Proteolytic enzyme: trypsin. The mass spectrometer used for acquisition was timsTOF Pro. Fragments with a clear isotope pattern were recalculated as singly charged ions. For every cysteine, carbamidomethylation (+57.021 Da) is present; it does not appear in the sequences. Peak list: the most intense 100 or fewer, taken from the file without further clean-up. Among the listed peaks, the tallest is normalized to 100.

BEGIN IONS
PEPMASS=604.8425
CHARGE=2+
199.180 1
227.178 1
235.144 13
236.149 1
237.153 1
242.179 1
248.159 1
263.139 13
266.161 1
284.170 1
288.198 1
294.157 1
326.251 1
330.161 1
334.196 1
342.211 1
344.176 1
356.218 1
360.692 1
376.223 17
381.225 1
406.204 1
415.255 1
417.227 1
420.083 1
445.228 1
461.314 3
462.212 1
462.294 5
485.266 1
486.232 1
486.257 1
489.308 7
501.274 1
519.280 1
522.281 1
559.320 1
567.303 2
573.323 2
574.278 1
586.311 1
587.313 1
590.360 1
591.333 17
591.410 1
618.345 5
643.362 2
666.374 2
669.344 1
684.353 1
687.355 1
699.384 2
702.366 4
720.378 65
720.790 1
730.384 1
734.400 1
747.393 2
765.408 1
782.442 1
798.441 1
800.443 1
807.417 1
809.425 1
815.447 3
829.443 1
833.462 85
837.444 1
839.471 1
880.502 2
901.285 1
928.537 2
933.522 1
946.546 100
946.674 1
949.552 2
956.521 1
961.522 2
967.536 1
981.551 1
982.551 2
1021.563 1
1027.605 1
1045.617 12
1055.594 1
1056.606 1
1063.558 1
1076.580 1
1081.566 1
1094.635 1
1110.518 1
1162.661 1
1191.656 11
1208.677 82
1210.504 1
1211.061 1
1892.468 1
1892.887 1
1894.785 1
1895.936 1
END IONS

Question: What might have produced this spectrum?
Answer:
1. YVLLEEK[hydroxyisobutyryl]TK (strong)

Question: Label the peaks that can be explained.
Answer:
248.159  y2
462.294  y3
591.333  y4
720.378  y5
360.692  y5++
833.462  y6
946.546  y7
1045.617  y8
263.139  b2
376.223  b3
489.308  b4
618.345  b5
747.393  b6
961.522  b7
573.323  y4-H2O
702.366  y5-H2O
815.447  y6-H2O
928.537  y7-H2O
1027.605  y8-H2O
235.144  a2
461.314  a4
590.360  a5
1208.677  parent
356.218  internal LLE
445.228  internal EK[hydroxyisobutyryl]T
586.311  internal LEEK[hydroxyisobutyryl]
236.149  a2 iso1
237.153  a2 iso2